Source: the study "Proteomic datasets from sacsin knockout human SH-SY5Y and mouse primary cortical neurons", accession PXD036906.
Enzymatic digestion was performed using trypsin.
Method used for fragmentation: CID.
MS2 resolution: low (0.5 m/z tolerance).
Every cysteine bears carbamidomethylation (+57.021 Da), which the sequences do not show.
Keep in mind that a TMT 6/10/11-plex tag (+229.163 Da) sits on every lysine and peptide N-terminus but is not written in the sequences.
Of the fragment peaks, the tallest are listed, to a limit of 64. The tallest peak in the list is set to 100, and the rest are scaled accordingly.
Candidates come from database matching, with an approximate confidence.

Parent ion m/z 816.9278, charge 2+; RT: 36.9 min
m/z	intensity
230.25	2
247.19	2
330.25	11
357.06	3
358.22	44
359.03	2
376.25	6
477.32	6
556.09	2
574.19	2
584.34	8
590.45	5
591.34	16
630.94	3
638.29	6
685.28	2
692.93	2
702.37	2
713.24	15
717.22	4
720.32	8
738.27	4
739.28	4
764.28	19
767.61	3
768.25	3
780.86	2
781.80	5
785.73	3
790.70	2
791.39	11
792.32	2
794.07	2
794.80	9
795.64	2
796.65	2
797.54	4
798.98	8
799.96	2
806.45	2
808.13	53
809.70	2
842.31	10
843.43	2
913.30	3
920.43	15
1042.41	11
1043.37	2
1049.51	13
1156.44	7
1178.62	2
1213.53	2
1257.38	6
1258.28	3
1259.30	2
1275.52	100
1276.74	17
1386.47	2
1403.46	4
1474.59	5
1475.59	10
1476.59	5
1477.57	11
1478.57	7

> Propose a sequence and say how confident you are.
QPEEEAENTK - 0.99

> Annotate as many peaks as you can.
330.25 [a1] | 358.22 [b1] | 359.03 [b1 M+1] | 376.25 [y1] | 477.32 [y2] | 574.19 [y3-17] | 584.34 [b3] | 591.34 [y3] | 638.29 [y9^2] | 685.28 [a4] | 702.37 [y4-18] | 713.24 [b4] | 720.32 [y4] | 791.39 [y5] | 792.32 [y5 M+1] | 808.13 [precursor-18^2] | 842.31 [b5] | 843.43 [b5 M+1] | 913.30 [b6] | 920.43 [y6] | 1042.41 [b7] | 1043.37 [b7 M+1] | 1049.51 [y7] | 1156.44 [b8] | 1178.62 [y8] | 1275.52 [y9]